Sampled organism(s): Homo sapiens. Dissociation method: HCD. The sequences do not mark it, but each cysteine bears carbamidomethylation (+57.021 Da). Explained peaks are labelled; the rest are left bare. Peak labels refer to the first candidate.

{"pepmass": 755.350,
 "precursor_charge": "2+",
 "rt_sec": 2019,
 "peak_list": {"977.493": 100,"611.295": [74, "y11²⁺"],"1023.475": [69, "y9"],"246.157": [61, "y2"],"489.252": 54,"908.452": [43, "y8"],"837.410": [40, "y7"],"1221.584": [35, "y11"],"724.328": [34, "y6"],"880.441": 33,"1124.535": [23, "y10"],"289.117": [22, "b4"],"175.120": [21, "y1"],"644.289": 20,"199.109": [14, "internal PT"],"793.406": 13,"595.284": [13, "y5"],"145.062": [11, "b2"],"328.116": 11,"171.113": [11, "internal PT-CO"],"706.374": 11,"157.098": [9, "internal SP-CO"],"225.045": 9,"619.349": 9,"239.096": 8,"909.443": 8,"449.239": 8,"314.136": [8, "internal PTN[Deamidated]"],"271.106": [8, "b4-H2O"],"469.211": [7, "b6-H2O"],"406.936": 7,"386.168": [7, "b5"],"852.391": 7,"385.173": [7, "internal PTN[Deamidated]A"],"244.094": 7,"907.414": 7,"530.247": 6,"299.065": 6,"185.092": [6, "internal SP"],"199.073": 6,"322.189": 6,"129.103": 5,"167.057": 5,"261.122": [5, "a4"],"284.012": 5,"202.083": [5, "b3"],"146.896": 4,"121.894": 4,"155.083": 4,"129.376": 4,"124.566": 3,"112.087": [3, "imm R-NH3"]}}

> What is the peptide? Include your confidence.
SGGSPTN[Deamidated]AIEAYDAR (almost certain)

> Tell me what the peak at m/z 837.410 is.
Assignment for m/z 837.410: y7, i.e. the last 7 residues (IEAYDAR), charge 1+.

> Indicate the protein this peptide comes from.
Kelch-like protein 10 (KLHL10, Q6JEL2), residues 300 to 314.

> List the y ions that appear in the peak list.
y1, y2, y5, y6, y7, y8, y9, y10 and y11.

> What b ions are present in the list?
b2, b3, b4 and b5.